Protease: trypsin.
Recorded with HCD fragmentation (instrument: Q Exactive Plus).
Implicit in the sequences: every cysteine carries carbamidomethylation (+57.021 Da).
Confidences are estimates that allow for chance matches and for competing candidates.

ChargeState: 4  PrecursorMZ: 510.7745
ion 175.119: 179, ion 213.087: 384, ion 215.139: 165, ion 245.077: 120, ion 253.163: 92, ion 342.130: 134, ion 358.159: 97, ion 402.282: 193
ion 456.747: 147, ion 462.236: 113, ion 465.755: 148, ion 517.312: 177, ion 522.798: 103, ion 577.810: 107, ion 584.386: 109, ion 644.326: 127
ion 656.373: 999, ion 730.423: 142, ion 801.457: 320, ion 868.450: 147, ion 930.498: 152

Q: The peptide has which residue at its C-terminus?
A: Arginine, written R.

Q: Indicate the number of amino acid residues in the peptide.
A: 18 amino acid residues.

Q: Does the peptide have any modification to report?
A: Negative.

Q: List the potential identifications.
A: IRLTGDPDEIEANVDKVR
Chance of being right: 0.99
Lower-ranked matches: nothing close

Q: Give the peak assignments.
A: 175.12 [y1], 402.28 [y3], 517.31 [y4], 730.42 [y6], 801.46 [y7], 930.50 [y8], 465.76 [y8^2], 644.33 [y11^2], 462.24 [y12^3], 656.37 [b6], 868.45 [b8], 456.75 [y8-18^2], 577.81 [y10-18^2], 253.16 [b2-17], 213.09 [internal-DP], 215.14 [internal-LT], 245.08 [internal-DE], 342.13 [internal-PDE], 358.16 [internal-DEI]